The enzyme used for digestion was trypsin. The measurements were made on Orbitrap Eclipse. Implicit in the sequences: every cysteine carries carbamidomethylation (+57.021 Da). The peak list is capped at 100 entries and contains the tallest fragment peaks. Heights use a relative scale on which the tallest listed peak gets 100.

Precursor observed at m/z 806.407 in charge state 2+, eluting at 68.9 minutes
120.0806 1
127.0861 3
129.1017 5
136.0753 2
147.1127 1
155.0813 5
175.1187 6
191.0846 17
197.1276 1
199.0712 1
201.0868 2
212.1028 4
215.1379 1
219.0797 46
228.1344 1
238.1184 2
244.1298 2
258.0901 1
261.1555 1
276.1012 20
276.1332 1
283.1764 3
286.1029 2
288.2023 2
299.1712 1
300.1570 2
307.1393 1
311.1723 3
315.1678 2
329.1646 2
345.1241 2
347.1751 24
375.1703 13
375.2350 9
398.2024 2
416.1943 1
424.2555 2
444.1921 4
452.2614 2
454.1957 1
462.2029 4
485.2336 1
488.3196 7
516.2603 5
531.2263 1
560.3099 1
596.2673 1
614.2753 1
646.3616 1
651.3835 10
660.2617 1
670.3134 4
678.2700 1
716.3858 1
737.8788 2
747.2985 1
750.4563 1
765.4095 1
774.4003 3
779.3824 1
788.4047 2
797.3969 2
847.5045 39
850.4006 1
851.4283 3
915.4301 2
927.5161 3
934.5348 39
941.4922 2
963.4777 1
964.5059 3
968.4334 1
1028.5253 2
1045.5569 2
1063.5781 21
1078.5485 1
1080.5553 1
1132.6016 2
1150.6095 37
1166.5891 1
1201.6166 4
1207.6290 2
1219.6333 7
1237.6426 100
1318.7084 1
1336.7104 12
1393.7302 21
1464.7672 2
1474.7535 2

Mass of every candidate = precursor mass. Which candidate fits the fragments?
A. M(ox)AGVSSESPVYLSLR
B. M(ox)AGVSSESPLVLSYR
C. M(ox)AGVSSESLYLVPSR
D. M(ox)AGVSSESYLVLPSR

A: M(ox)AGVSSESPVYLSLR. Matched b and y ions: 20 for A, 16 for B, 15 for C and 15 for D.

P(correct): 0.99
Ion assignments: 175.1187 is y1 | 288.2023 is y2 | 375.2350 is y3 | 488.3196 is y4 | 651.3835 is y5 | 750.4563 is y6 | 847.5045 is y7 | 424.2555 is y7^2 | 934.5348 is y8 | 1063.5781 is y9 | 1150.6095 is y10 | 1237.6426 is y11 | 1336.7104 is y12 | 1393.7302 is y13 | 1464.7672 is y14 | 219.0797 is b2 | 276.1012 is b3 | 375.1703 is b4 | 462.2029 is b5 | 678.2700 is b7 | 1132.6016 is y10-H2O | 1219.6333 is y11-H2O | 1318.7084 is y12-H2O | 155.0813 is b2-CH4SO | 212.1028 is b3-CH4SO | 258.0901 is b3-H2O | 311.1723 is b4-CH4SO | 398.2024 is b5-CH4SO | 444.1921 is b5-H2O | 485.2336 is b6-CH4SO | 531.2263 is b6-H2O | 614.2753 is b7-CH4SO | 660.2617 is b7-H2O | 747.2985 is b8-H2O | 191.0846 is a2 | 347.1751 is a4 | 797.3969 is precursor-H2O^2 | 197.1276 is internal PV | 228.1344 is internal AGV | 244.1298 is internal GVS | 315.1678 is internal AGVS | 560.3099 is internal PVYLS | 136.0753 is immonium Y